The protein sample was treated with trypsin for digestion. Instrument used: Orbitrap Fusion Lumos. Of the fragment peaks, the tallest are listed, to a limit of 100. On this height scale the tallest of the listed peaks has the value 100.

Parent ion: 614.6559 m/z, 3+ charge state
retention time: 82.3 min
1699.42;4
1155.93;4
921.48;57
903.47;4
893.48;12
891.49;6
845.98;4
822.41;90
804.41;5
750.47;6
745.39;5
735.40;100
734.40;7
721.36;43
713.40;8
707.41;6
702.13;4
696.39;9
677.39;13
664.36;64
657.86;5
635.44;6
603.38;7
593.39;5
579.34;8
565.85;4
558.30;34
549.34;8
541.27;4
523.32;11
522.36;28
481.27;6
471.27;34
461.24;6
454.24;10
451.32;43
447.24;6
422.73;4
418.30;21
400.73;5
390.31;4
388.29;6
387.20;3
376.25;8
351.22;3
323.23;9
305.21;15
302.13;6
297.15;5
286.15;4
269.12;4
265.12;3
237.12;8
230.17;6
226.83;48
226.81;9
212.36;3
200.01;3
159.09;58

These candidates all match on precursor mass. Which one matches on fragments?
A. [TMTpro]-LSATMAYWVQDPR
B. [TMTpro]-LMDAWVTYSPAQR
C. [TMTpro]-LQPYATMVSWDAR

B, peptide [TMTpro]-LMDAWVTYSPAQR.

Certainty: 99%
Marked peaks: 471.27 = y(4); 558.30 = y(5); 721.36 = y(6); 822.41 = y(7); 461.24 = y(8)++; 418.30 = b(1); 549.34 = b(2); 664.36 = b(3); 735.40 = b(4); 921.48 = b(5); 286.15 = y(2)-NH3; 454.24 = y(4)-NH3; 541.27 = y(5)-NH3; 903.47 = b(5)-H2O; 390.31 = a(1); 707.41 = a(4); 893.48 = a(5); 237.12 = int(TY-CO); 265.12 = int(TY); 297.15 = int(PAQ); 387.20 = int(WVT); 159.09 = immonium W; 305.21 = tag ion